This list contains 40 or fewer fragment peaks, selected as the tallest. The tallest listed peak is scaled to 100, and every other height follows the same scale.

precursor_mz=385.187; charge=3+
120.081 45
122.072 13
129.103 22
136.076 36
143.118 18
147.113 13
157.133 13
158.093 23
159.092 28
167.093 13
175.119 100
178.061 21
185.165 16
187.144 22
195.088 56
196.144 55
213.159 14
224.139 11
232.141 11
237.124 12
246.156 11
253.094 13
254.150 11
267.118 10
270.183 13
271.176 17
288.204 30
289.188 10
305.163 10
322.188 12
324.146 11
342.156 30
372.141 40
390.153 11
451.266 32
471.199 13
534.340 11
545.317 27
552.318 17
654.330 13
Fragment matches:
| m/z | ion |
|---|---|
| 175.119 | y1 |
| 288.204 | y2 |
| 451.266 | y3 |
| 552.318 | y4 |
| 195.088 | b2 |
| 342.156 | b3 |
| 471.199 | b4 |
| 158.093 | y1-NH3 |
| 271.176 | y2-NH3 |
| 324.146 | b3-H2O |
| 167.093 | a2 |
| 120.081 | imm F |
| 136.076 | imm Y |
Peptide matches:
- GHFEMTYLR: near certain
Modified residues: none | Molecular formula: C52H76N14O14S | Explained intensity: 48% | Cleavages seen: 7 of 8 | Neutral mass: 1152.539 Da

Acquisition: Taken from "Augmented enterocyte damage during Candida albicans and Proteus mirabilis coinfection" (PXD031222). Organisms in this study: Candida albicans and Proteus mirabilis HI4320. Recorded for this sample: strain: HI4320; medium: KBM cell culture medium; treatment: none (unconditioned medium); time: 5 h. Enzyme: trypsin. The instrument used was Q Exactive HF.